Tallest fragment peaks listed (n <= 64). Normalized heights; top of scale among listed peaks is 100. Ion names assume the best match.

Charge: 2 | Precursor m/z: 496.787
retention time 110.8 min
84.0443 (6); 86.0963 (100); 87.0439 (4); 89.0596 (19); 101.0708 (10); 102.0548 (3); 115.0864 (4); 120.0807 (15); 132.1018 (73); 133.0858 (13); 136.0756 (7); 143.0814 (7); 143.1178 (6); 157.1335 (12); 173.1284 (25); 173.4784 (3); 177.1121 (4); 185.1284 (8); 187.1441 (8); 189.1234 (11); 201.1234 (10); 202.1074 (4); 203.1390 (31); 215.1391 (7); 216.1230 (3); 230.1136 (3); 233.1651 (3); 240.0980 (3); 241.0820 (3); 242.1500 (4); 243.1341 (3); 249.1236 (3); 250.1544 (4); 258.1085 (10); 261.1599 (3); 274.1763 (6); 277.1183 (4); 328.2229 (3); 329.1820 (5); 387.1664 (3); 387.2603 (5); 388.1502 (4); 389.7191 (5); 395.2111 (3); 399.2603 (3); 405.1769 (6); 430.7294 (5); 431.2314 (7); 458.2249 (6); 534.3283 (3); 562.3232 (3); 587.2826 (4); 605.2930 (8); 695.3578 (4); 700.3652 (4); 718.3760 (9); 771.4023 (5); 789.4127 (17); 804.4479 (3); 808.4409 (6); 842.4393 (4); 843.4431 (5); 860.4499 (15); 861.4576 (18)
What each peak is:
  86.0963 imm L/I
  132.1018 y1
  189.1234 y2
  187.1441 a2
  215.1391 b2
  136.0756 imm Y
  84.0443 imm E-H2O
  102.0548 imm E
  562.3232 b5
  804.4479 b7
  328.2229 b3
  399.2603 b4
Shortlist:
* TLLAYLEGL [99%]
Monoisotopic mass: 991.5590 Da
Share of listed intensity explained: 38%
Bonds covered: 6 of 8
Protein: Protein cholesin (CHLSN, Q9BRJ6)
Position in protein: 143-151
Organism: Homo sapiens
Observed mass: 991.559 Da
Residues whose order the peaks leave open: T1-L2, L6-E7
Probable co-eluting peptide: SLQEFLAAL [z=2] - b2 201.1234, y2 203.1390, y3 274.1763, b3 329.1820, y4 387.2603, b4 458.2249, y5 534.3283, b5 605.2930, b6 718.3760, b7 789.4127, b8 860.4499

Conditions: Sample origin: Homo sapiens. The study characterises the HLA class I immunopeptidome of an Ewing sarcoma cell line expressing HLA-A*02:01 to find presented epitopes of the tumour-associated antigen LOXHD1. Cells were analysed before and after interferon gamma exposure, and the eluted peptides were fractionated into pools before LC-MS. The peptides went into the measurement without being digested by a protease. Acquisition details: instrument Orbitrap Fusion, fragmentation HCD.